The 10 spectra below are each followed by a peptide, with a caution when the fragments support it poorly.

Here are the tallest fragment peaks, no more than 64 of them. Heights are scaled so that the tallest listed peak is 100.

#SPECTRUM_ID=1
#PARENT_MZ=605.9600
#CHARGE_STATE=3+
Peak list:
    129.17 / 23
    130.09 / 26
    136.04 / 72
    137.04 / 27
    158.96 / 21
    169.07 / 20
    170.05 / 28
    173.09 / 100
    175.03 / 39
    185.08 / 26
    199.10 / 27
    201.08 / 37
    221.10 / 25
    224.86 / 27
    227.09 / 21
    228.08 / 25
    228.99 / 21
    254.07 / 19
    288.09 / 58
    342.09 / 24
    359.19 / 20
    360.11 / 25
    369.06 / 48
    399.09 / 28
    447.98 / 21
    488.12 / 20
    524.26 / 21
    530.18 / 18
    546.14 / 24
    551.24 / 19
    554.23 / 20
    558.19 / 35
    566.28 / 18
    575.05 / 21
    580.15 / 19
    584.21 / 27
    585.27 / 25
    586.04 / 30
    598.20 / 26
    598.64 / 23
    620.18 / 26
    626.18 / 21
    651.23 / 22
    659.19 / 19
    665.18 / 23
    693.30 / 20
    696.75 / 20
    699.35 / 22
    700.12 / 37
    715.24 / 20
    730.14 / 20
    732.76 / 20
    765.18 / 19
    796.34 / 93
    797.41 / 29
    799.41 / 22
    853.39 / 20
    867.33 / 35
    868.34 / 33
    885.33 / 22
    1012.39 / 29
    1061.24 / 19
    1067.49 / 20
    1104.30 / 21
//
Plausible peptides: no confident match

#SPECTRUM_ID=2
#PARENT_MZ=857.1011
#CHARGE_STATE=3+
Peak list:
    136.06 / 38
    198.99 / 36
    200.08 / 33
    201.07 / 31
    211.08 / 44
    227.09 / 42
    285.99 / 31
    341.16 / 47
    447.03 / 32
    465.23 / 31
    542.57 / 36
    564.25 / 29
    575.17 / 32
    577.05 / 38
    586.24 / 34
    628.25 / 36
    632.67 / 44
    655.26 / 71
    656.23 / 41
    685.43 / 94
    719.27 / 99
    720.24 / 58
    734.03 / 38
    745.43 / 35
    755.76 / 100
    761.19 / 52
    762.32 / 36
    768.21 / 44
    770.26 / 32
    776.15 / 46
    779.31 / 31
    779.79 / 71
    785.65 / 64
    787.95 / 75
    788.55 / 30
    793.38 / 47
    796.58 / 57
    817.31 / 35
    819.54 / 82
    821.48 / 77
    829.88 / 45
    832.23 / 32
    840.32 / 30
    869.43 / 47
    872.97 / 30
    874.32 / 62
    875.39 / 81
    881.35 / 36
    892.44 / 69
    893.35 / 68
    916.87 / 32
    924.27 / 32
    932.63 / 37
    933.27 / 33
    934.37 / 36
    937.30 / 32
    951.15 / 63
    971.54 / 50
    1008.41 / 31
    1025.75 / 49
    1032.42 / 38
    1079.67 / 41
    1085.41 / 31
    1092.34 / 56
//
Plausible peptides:
- HQAVQQSIPAYDQAVTLPM[Oxidation]WAAK (90%)
Ion assignments: 719.27: y6; 832.23: y7 +L; 933.27: y8 +T; 1032.42: y9 +V; 755.76: y13 2+; 564.25: b5; 779.31: b7 +QS; 892.44: b8 +I; 734.03: b13 2+; 869.43: b16 2+ +AVT; 136.06: immonium Y; 720.24: y6 13C

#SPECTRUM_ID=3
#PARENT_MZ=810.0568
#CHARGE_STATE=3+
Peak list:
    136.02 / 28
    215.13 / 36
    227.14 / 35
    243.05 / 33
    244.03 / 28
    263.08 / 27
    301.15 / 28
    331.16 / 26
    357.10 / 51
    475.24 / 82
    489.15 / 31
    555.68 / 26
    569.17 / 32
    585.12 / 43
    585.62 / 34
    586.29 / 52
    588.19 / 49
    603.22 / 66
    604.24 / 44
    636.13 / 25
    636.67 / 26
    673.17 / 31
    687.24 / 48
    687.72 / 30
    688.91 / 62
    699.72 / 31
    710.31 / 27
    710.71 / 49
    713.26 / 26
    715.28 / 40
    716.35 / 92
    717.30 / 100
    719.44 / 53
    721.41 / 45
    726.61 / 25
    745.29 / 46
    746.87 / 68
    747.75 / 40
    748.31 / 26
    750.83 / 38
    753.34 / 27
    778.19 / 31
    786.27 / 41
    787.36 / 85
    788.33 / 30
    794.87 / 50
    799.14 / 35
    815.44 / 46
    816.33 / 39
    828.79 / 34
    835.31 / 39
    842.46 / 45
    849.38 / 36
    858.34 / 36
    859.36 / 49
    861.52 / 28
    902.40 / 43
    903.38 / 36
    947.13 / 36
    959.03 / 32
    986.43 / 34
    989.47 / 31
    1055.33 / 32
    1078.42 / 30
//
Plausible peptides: not identified

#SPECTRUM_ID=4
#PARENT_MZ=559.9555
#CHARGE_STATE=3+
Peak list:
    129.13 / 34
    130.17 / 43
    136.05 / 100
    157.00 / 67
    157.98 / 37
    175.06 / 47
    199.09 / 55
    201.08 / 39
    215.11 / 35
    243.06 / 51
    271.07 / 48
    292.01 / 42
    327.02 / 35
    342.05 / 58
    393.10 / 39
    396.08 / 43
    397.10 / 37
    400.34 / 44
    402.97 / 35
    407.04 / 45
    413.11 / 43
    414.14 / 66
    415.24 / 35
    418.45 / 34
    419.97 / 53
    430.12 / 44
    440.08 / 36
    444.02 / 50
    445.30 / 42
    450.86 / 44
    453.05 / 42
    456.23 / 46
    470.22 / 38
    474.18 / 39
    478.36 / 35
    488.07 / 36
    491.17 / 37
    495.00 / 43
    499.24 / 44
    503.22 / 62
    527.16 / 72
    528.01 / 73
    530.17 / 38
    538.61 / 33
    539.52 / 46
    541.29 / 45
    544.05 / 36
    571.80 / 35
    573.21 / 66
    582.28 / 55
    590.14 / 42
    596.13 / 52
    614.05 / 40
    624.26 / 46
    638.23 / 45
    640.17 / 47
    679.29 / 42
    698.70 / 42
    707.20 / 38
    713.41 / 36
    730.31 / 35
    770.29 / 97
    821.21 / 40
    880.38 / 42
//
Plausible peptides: unknown

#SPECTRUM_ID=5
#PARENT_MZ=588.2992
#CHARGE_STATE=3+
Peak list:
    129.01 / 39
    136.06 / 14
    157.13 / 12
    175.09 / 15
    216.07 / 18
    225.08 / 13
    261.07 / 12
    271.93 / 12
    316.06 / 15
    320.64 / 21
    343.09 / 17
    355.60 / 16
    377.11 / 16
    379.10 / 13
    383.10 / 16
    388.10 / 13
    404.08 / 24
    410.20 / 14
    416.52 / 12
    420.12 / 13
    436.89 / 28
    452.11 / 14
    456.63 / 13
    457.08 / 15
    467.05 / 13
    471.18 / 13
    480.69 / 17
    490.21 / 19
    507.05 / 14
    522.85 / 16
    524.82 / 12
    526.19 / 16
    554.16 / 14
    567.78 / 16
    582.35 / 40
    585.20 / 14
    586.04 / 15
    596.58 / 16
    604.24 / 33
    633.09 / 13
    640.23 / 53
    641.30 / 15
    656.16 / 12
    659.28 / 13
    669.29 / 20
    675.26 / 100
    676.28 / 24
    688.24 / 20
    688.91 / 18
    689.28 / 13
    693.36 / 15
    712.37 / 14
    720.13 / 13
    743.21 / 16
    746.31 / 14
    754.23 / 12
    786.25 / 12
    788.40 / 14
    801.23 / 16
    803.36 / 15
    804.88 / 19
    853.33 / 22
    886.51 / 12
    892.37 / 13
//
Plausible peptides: unassigned

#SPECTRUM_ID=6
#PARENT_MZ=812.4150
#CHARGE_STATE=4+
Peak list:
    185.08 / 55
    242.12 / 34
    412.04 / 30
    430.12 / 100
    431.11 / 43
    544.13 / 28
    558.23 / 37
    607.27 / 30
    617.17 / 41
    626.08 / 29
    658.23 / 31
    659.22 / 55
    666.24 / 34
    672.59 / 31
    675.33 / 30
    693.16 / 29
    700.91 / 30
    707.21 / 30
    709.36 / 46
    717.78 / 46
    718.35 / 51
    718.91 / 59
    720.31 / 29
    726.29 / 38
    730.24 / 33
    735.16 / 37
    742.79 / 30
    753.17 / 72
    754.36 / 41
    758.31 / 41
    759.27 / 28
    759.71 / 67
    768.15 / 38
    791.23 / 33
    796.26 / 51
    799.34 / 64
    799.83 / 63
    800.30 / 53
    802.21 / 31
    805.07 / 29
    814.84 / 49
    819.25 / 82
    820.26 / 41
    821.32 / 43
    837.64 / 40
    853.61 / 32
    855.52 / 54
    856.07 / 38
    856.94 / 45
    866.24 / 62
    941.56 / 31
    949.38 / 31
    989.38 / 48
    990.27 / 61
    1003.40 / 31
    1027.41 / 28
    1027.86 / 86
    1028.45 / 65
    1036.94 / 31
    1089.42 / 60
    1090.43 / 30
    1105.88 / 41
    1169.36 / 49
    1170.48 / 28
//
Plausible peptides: unknown

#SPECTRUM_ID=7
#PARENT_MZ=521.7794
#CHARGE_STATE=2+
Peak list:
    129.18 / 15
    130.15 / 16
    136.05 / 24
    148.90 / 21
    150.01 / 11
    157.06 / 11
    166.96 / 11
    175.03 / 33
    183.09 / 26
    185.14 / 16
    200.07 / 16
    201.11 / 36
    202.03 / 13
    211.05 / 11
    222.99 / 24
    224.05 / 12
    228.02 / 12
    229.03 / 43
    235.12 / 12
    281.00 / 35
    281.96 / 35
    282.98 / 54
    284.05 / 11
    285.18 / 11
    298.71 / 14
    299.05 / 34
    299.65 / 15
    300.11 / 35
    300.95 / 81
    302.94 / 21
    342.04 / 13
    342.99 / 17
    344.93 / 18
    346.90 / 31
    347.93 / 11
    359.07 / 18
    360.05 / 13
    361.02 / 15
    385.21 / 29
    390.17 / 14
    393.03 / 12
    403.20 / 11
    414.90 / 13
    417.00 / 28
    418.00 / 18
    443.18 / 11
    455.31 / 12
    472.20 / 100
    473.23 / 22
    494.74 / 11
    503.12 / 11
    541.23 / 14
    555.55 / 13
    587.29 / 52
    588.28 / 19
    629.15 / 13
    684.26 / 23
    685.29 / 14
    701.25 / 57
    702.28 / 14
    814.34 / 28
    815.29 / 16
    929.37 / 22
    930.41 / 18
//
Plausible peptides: unknown

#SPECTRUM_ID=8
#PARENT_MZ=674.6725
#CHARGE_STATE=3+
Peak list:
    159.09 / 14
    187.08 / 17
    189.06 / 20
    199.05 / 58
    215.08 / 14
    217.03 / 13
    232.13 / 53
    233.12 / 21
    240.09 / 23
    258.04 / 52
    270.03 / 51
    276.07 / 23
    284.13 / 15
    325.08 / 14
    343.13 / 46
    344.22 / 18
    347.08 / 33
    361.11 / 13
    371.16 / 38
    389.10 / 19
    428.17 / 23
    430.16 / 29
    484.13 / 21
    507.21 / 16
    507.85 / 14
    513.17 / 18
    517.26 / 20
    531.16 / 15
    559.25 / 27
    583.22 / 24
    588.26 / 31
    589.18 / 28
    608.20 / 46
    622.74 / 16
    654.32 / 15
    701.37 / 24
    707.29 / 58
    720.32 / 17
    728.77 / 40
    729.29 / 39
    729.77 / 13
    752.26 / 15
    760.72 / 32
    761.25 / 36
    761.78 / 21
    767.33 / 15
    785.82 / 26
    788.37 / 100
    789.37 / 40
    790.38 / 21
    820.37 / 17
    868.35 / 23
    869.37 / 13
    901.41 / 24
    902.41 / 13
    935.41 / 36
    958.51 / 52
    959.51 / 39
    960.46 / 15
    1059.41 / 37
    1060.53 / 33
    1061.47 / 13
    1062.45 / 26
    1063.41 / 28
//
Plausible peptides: no reliable match

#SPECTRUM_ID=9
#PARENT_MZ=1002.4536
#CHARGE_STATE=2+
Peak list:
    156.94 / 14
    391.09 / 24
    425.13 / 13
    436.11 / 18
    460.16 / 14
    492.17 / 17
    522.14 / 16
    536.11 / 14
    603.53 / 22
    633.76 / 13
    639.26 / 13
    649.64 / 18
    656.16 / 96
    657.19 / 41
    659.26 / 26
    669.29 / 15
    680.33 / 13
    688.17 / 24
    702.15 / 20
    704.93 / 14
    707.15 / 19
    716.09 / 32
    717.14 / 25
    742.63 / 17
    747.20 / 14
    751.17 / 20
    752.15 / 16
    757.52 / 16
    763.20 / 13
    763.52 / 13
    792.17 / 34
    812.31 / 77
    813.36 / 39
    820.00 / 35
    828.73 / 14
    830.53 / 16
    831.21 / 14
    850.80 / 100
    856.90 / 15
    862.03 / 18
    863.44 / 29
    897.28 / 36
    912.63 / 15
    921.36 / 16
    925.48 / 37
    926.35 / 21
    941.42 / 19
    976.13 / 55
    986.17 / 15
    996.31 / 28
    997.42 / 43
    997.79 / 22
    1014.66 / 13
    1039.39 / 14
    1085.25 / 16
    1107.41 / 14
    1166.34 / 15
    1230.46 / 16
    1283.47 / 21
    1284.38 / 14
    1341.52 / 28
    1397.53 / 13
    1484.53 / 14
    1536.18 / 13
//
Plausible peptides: no reliable match

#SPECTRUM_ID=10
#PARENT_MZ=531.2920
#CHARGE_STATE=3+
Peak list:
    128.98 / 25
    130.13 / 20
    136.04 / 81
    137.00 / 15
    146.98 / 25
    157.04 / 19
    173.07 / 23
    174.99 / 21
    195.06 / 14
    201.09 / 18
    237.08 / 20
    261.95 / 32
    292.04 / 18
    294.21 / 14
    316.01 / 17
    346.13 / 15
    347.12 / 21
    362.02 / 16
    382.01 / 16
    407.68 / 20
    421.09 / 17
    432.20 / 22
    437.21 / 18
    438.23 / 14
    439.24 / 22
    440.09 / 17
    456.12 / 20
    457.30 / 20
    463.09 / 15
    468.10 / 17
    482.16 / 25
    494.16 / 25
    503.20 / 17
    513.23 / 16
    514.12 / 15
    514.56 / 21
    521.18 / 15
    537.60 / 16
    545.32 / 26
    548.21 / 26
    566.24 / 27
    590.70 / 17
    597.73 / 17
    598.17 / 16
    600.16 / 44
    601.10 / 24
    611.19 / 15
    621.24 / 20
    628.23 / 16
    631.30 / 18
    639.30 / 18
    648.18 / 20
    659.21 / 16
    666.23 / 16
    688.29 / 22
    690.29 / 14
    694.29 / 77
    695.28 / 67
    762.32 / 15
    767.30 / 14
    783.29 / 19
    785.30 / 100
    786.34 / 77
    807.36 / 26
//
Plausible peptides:
- KPTFGYIPGHFSIK (90%)
Ion assignments: 146.98: y1 +K; 347.12: y3 +SI; 494.16: y4 +F; 631.30: y5 +H; 688.29: y6 +G; 785.30: y7 +P; 694.29: b6; 807.36: b7 +I; 128.98: y1-H2O; 513.23: b5-H2O; 503.20: a5; 136.04: immonium Y

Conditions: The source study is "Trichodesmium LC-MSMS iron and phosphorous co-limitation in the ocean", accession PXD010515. The origin of the sample is Trichodesmium erythraeum IMS101. Trichodesmium erythraeum IMS101 was grown under replete, iron-limited, phosphorus-limited and Fe/P co-limited conditions. Cell lines had been selected under 380 or 750 ppm CO2 for about 7 years. The study compares label-free proteomes across nutrient and CO2 treatments with three biological replicates each. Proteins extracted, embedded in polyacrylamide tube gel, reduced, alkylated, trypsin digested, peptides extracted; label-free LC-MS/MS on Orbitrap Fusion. For digestion, trypsin was used. The spectra were recorded on Orbitrap Fusion. Fragment m/z values are accurate only to about 0.5.